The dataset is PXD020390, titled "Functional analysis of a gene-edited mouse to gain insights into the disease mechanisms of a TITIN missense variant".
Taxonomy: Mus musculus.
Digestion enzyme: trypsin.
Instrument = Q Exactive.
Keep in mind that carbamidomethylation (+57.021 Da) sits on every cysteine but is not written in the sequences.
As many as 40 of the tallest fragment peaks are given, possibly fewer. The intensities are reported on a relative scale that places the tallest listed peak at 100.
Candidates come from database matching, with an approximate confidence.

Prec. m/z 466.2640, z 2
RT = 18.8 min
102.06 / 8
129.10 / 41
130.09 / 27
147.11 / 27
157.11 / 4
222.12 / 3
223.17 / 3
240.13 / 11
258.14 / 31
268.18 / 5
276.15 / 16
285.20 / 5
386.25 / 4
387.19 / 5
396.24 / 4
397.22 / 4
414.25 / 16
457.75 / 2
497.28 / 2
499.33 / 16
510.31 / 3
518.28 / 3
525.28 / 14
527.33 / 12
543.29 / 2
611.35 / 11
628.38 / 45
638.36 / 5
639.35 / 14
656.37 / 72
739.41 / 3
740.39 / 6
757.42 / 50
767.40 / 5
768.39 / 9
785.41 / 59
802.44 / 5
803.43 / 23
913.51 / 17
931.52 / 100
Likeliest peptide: RKELEEK - 0.99
Molecular formula: C39H70N12O14
Monoisotopic mass: 930.5134 Da
Cleavages seen: 5 of 6
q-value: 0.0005
Precursor neutral mass: 930.513 Da
What each peak is: 931.52: precursor, 656.37: b5, 785.41: b6, 757.42: a6, 628.38: a5, 129.10: y1-H2O, 258.14: y2-H2O, 147.11: y1, 130.09: y1-NH3, 414.25: b3, 499.33: a4, 276.15: y2, 639.35: b5-NH3, 527.33: b4, 768.39: b6-NH3, 102.06: immonium E, 387.19: y3-H2O, 268.18: b2-NH3, 767.40: b6-H2O, 638.36: b5-H2O, 285.20: b2, 396.24: b3-H2O, 397.22: b3-NH3, 386.25: a3, 510.31: b4-NH3, 518.28: y4, 457.75: precursor-NH3²⁺